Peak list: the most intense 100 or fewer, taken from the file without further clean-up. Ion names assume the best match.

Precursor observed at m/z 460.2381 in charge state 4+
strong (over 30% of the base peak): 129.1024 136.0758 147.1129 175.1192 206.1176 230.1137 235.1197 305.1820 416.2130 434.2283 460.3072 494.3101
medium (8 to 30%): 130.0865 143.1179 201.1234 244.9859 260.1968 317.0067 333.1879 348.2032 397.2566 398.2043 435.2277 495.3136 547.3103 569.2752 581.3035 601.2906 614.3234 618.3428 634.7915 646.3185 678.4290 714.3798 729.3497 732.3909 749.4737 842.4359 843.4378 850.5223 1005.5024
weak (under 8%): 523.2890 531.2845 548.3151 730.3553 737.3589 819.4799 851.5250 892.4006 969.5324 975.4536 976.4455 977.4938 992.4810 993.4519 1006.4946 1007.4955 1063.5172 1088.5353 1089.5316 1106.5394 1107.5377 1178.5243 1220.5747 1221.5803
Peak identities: y1 (147.11), y3 (305.18), y4 (434.23), y5 (547.31), y6 (618.34), y7 (732.39), b6 (714.38), b7 (842.44), b8 (1005.50), b9 (1106.54), b11^2 (646.32), y1-18 (129.10), y1-17 (130.09), y4-18 (416.21), b9-18 (1088.54), a2 (201.12), Y immonium (136.08), y4 M+1 (435.23), y5 M+1 (548.32), b7 M+1 (843.44), b9-18 M+1 (1089.53), b9 M+1 (1107.54)
Top candidate: IDSRLEQYTNAIEGTK
Conf.: 99%
PTMs: none
Elemental formula: C78H128N22O29
Matched intensity: 49%
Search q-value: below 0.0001
Protein: Caldesmon 1 (Cald1, E9QA15)
Location: 650-665
Protein's organism: Mus musculus

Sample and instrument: Sample organism: Mus musculus. Recorded for this sample: material: nuclear extract; extract: GFP-trap immunoprecipitate. The peptides come from proteins digested with trypsin. The measurements used Q Exactive HF-X as the mass spectrometer and HCD for fragmentation.